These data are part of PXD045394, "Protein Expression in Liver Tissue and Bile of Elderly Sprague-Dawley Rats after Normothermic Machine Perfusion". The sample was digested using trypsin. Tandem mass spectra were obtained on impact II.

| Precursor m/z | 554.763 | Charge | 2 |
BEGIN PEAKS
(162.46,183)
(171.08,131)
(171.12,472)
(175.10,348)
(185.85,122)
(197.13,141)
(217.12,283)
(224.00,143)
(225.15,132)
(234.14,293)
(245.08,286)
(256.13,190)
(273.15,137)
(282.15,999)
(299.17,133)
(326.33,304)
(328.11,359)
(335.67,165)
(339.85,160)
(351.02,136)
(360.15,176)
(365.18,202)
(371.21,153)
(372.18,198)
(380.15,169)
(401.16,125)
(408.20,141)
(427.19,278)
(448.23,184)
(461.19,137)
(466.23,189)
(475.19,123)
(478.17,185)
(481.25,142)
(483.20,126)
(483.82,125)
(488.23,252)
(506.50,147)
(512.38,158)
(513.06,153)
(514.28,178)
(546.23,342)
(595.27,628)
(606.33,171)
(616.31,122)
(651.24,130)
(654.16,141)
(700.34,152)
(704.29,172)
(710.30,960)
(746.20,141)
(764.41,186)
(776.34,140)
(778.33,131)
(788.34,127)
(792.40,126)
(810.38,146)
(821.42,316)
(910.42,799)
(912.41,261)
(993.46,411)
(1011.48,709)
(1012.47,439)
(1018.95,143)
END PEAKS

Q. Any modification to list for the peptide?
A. Modifications to report: none.

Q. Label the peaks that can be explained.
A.
b3-H2O 282.15
y6 710.30
y8 910.42
y5 595.27
y9-H2O 993.46
y2 234.14
y2-NH3 217.12
y3 365.18
y4 466.23

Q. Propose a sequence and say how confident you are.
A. PTTVDETMSK
Confidence: secure, 99%
Other candidates: none found

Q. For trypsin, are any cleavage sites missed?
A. No.